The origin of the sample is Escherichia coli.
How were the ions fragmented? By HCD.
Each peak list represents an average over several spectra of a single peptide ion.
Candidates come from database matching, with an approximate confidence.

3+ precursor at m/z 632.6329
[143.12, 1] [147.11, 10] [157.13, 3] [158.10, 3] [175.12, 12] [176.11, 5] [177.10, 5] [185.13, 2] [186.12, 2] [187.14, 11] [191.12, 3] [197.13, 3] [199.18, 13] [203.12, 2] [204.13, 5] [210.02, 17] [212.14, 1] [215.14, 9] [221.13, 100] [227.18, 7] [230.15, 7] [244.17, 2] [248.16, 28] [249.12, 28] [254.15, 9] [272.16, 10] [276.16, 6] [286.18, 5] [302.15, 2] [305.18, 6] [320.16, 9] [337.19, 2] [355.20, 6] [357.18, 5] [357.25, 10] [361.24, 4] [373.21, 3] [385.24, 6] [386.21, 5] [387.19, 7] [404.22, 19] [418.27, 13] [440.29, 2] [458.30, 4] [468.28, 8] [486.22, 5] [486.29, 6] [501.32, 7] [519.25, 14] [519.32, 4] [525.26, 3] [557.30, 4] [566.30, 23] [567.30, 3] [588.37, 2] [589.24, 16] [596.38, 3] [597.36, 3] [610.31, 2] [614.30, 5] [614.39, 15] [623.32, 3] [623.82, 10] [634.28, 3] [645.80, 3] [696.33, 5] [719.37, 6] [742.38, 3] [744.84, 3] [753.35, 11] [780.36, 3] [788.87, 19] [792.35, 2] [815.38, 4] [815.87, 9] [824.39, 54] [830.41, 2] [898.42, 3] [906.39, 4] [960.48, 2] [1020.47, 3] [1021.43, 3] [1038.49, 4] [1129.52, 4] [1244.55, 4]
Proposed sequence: TFAANTIRDNGTDDQTR
Conf.: near certain
PTMs: none | Formula: C76H122N26O31 | Calculated mass: 1894.8769 Da | Share of listed intensity explained: 47% | Protein's organism: Escherichia coli
Annotation: 175.12 -> y1, 187.14 -> internal-TI-CO, 197.13 -> internal-TI-H2O, 215.14 -> internal-TI, 221.13 -> a2, 249.12 -> b2, 302.15 -> b3-H2O, 320.16 -> b3, 404.22 -> y3, 519.25 -> y4, 634.28 -> y5, 645.80 -> y11 2+, 696.33 -> y12 2+, 719.37 -> b7, 744.84 -> y13-NH3 2+, 753.35 -> y13 2+, 780.36 -> y14-NH3 2+, 788.87 -> y14 2+, 792.35 -> y7, 815.38 -> y15-H2O 2+, 815.87 -> y15-NH3 2+, 824.39 -> y15 2+, 906.39 -> y8